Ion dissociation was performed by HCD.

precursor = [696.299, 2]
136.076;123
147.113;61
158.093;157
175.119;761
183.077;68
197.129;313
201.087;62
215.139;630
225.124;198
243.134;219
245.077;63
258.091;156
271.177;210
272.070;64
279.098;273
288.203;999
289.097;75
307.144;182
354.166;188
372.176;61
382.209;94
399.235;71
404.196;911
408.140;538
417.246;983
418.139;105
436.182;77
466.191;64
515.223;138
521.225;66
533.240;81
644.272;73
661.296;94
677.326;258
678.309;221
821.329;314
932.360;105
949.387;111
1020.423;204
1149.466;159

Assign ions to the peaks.
404.196 (y3), 215.139 (a2), 821.329 (y6), 243.134 (b2), 1020.423 (y8), 225.124 (b2-H2O), 354.166 (b3-H2O), 307.144 (y2), 1149.466 (y9), 515.223 (y4-H2O), 949.387 (y7), 932.360 (y7-NH3), 418.139 (int. C(+57.02)QE), 661.296 (y5), 533.240 (y4), 644.272 (y5-NH3), 466.191 (y7-H2O^2), 372.176 (b3), 147.113 (y1)

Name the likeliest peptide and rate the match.
1) Q(+0.98)LEAQC(+57.02)QEPC(+57.02)K - 99%

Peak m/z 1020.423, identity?
The peak at m/z 1020.423 comes from y8, that is, the last 8 residues (AQCQEPCK), charge 1+.

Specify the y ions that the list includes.
y1, y2, y3, y4, y5, y6, y7, y8 and y9.

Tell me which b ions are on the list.
b2 and b3.